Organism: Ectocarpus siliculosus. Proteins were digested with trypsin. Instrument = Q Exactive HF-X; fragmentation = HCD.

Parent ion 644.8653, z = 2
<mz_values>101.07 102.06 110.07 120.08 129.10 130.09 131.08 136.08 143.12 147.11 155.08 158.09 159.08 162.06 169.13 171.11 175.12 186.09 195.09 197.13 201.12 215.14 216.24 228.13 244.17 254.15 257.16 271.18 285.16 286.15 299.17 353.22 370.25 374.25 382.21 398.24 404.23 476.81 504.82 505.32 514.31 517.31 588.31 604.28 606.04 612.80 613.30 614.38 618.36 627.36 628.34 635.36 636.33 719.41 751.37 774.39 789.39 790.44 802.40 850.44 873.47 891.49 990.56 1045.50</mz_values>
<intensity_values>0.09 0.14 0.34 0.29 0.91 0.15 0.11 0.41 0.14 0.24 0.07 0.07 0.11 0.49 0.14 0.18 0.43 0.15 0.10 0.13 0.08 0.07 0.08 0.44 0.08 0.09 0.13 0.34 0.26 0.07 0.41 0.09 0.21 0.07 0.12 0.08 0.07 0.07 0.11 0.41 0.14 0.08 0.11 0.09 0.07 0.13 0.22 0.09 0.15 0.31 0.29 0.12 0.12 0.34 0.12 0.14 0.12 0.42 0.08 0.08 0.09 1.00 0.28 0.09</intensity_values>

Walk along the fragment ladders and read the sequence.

In neutral form, the 2+ precursor at m/z 644.8653 has a mass of 1287.716 Da.

y series (read from the C-terminus; start 19.018, water plus a proton):
y1 175.12: +156.10 = R
y 404.23: +229.11 = a gap, perhaps Q + T
y 517.31: +113.08 = L/I
y 618.36: +101.05 = T
y 719.41: +101.05 = T
y 790.44: +71.03 = A
y 891.49: +101.05 = T
y 990.56: +99.07 = V
Spacing between the final y ion and MH+: 298.16 = residues not identified by this step

b series (read from the N-terminus; start 1.007, a proton):
b2 171.11: +170.10 = a gap, perhaps A + V, or G + L/I
b3 228.13: +57.02 = G
b4 299.17: +71.04 = A
b5 398.24: +99.07 = V

From these steps alone: [170.10]GAVTATTL[229.11]R. L is written for L/I.

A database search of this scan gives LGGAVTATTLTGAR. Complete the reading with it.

170.10: LG, 170.106 by calculation
229.11: TGA, 229.106 by calculation
The whole peptide comes to 1287.715 Da, against 1287.716 measured.

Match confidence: 99%
Matched peaks: [(175.12, "y1+"), (404.23, "y4+"), (517.31, "y5+"), (618.36, "y6+"), (719.41, "y7+"), (790.44, "y8+"), (891.49, "y9+"), (990.56, "y10+"), (171.11, "b2+"), (228.13, "b3+"), (299.17, "b4+"), (398.24, "b5+"), (158.09, "y1-NH3+"), (286.15, "y3-NH3+"), (143.12, "a2+"), (271.18, "a4+"), (370.25, "a5+"), (186.09, "int GGA"), (285.16, "int GGAV")]